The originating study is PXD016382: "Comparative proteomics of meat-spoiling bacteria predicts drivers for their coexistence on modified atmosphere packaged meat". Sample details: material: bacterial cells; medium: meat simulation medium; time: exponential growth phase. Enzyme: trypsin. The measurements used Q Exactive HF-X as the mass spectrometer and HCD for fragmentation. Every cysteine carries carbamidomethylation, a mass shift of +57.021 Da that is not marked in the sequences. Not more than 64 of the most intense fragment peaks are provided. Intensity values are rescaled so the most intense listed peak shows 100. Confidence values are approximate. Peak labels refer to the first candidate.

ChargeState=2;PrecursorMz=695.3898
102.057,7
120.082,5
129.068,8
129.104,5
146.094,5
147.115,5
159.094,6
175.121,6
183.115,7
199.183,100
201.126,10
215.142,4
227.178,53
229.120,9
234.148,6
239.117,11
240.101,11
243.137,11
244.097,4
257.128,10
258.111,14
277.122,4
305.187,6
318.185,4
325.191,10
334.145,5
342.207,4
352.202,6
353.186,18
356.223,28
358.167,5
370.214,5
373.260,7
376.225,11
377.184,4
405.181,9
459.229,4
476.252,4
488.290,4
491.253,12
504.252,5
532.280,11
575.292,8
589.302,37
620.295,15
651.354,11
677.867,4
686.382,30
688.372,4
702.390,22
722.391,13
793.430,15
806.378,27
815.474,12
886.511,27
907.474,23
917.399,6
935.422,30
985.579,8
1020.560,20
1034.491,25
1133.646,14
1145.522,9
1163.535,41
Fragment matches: y1+ +K = 147.115, y6+ = 532.280, y7+ +G = 589.302, y8+ +I = 702.390, y9+ +I = 815.474, y10+ +A = 886.511, y11+ +V = 985.579, b2+ +AG = 129.068, b3+ +E = 258.111, b4+ +F = 405.181, b5+ +V = 504.252, b6+ +A = 575.292, b7+ +I = 688.372, y1-H2O+ = 129.104, y14-NH3++ = 651.354, b3-H2O+ = 240.101, a4+ = 377.184, prec-H2O++ = 686.382, int FVA = 318.185, int GEF = 334.145, imm(E) = 102.057, imm(F) = 120.082
Rank 1: AGEFVAIIGPSGSGK
Probability: 0.90
Chemical formula: C62H100N16O20; Theoretical neutral mass: 1388.7300 Da; Bonds covered: 9 of 14; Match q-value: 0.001; Neutral mass: 1388.765 Da; Stretches of unproven order: A1-G2, P10-G14
Likely interfering peptide: QQILNAAYDVVR (2+), giving y1+ = 175.121, b2+ = 257.128, b3+ = 370.214, y3+ = 373.260, y4+ = 488.290, y6+ = 722.391, y7+ = 793.430, y8+ = 907.474, y9+ = 1020.560, y10+ = 1133.646